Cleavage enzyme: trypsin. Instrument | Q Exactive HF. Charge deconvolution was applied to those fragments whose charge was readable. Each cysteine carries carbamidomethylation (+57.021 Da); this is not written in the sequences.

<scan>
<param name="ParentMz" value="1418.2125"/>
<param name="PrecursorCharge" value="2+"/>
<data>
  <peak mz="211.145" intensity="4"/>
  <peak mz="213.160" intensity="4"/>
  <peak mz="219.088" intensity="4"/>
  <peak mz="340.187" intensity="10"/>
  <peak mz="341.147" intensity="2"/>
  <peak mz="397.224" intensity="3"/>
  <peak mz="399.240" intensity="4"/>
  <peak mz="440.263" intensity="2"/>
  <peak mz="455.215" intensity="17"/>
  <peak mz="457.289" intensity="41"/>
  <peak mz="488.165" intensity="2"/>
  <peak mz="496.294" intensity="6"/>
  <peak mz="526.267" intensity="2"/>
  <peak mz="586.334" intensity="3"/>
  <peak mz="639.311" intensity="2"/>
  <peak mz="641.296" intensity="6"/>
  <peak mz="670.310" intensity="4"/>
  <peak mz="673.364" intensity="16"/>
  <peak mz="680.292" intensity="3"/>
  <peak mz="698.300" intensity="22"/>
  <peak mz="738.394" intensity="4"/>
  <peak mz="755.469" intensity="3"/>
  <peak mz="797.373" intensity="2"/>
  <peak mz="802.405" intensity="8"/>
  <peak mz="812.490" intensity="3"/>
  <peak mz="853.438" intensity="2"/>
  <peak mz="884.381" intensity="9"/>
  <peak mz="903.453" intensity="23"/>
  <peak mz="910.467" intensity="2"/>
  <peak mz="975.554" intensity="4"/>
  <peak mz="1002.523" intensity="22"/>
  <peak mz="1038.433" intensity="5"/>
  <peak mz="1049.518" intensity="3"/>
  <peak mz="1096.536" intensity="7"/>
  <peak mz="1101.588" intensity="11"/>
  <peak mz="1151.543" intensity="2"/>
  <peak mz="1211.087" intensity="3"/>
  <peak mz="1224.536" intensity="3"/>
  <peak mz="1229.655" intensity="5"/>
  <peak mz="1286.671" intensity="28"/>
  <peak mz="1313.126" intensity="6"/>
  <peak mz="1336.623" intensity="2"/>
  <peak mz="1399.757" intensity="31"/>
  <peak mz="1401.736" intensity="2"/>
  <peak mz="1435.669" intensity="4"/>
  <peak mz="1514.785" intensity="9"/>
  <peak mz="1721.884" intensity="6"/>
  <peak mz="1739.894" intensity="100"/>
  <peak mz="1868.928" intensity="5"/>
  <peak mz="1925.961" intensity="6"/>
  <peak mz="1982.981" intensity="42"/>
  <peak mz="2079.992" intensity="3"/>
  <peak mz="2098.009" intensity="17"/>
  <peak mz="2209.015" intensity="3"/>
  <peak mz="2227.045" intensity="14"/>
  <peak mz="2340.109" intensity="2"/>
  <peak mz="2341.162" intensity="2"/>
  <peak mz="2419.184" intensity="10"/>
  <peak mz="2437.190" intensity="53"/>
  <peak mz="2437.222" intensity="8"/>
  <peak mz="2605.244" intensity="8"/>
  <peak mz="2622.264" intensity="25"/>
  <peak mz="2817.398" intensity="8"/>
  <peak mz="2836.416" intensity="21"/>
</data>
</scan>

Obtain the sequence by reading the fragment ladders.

In neutral form, the 2+ precursor at m/z 1418.2125 has a mass of 2834.410 Da.

Beginning at water plus a proton (19.018), read the y ions from the C-terminus:
y(n) 457.289: +438.271 = a gap, left open
y(n) 586.334: +129.045 = E
y(n) 673.364: +87.030 = S
y(n) 802.405: +129.041 = E
y(n) 903.453: +101.048 = T
y(n) 1002.523: +99.070 = V
y(n) 1101.588: +99.065 = V
y(n) 1229.655: +128.067 = Q
y(n) 1286.671: +57.016 = G
y(n) 1399.757: +113.086 = L/I
y(n) 1514.785: +115.028 = D
y(n) 1739.894: +225.109 = possibly P + Q
y(n) 1868.928: +129.034 = E
y(n) 1925.961: +57.033 = G
y(n) 1982.981: +57.020 = G
y(n) 2098.009: +115.028 = D
y(n) 2227.045: +129.036 = E
y(n) 2437.190: +210.145 = possibly L/I + P
From the final y ion to the full peptide (MH+): 398.23 = a gap, left open

The b-ion series, read from the N-terminus, with a start of 1.007 (one proton):
b2 213.160: +212.153 = possibly L/I + V
b3 399.240: +186.080 = W
b4 496.294: +97.054 = P
b(n) 910.467: +414.173 = a gap, left open
b(n) 1096.536: +186.069 = possibly W, or A + D, or E + G

Given the precursor mass, the b ion at 496.294 and the y ion at 2227.045 break bonds that are 113.09 apart: L/I

Combined: <gap 212.153>WPLEDGGE<gap 225.109>DLGQVVTESE<gap 438.271>. These steps give only the mass of each gap. L = Leu or Ile.

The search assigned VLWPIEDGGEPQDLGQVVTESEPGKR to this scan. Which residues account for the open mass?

212.153 Da is VL, whose residues add up to 212.152.
225.109 Da is PQ, whose residues add up to 225.111.
438.271 Da is PGKR, whose residues add up to 438.270.
Calculated mass 2834.409 Da; observed 2834.410 Da.

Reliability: 0.99
Interpreted peaks:
ion	m/z
y16	1739.894
y23	2437.190
y19	1982.981
y4	457.289
y13	1399.757
y12	1286.671
y8	903.453
y9	1002.523
internal PIED	455.215
y20	2098.009
y6	673.364
y21	2227.045
y10	1101.588
internal PIE	340.187
y23-H2O	2419.184
y14	1514.785
y7	802.405
y24-H2O	2605.244
b10	1096.536
b4	496.294
y18	1925.961
y16-H2O	1721.884
y11	1229.655
y17	1868.928
internal PI	211.145
b2	213.160
b3	399.240
y5	586.334
y20-H2O	2079.992
internal LWP	397.224
internal PQD	341.147
y4-NH3	440.263
internal WPIE	526.267
b8	910.467
internal PQDLGQ	639.311